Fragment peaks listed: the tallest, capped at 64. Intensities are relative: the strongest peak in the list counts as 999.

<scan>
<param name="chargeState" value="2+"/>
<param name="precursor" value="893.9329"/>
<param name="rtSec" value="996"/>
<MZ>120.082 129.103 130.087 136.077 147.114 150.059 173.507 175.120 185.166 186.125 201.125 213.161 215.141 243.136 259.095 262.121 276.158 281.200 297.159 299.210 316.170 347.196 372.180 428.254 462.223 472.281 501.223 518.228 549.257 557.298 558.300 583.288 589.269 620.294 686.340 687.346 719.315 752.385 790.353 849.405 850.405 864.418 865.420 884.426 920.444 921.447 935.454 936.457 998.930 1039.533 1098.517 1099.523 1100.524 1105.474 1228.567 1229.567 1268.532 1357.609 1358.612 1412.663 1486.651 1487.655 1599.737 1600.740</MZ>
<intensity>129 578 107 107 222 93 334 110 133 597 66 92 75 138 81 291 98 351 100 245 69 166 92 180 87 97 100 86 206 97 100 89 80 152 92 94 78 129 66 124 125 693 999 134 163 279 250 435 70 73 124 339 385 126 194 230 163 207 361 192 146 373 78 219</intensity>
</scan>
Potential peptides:
- FNIGDSNSSLSSSGSSLK (90%)
Elemental formula: C73H119N21O31 | Theoretical neutral mass: 1785.8381 Da | Precursor mass error: +7.4 ppm | Explained intensity: 14% | Backbone bonds with an ion: 5 of 17 | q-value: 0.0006 | Protein: Putative oxidoreductase TDA3 (TDA3, P38758) | Residues: 151-168 | Stretches of unproven order: F1-N2, G4-N7, S8-L10, S11-L17
Ion assignments: 120.082 imm(F); 129.103 y1-18; 130.087 y1-17; 147.114 y1; 262.121 b2; 752.385 y8; 1039.533 y11; 1412.663 y15

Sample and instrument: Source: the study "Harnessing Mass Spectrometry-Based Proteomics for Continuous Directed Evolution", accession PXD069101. Derived from Saccharomyces cerevisiae. Digestion was done with trypsin. Ion dissociation was performed by HCD.